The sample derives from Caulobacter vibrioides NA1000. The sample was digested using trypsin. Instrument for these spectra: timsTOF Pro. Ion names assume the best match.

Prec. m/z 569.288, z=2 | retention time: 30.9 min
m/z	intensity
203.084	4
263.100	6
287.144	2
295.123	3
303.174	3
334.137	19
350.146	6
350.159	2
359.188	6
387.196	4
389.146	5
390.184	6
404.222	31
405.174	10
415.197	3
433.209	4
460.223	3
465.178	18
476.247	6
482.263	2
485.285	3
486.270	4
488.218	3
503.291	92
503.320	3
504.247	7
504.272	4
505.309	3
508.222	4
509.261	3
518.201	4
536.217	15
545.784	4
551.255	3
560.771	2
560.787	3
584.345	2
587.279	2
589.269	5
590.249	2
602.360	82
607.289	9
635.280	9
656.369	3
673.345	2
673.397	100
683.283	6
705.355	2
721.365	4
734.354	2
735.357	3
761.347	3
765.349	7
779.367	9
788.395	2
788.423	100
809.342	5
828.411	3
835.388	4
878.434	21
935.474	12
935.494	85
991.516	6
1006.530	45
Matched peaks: [(673.397, "y6+"), (788.423, "y7+"), (503.291, "y4+"), (935.494, "y8+"), (602.360, "y5+"), (1006.530, "y9+"), (404.222, "y3+"), (334.137, "internal AFD"), (465.178, "b4+"), (536.217, "b5+"), (405.174, "internal AFDA"), (607.289, "a6+"), (635.280, "b6+"), (263.100, "internal FD"), (387.196, "y3-NH3+"), (835.388, "b8+"), (203.084, "b2+"), (486.270, "y4-NH3+"), (508.222, "a5+"), (518.201, "b5-H2O+"), (433.209, "internal FDAV"), (485.285, "y4-H2O+"), (303.174, "y2+"), (656.369, "y6-NH3+"), (734.354, "b7+"), (350.159, "b3+"), (560.771, "precursor-NH3++"), (584.345, "y5-H2O+")]
Proposed peptide: MAFDAVVTQR (99%)
PTMs: none | Chemical formula: C49H80N14O15S | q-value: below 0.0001 | Protein match: 3-ketoacyl-CoA thiolase (CCNA_00075, A0A0H3C565) | Position in protein: 230-239 | Species: Caulobacter vibrioides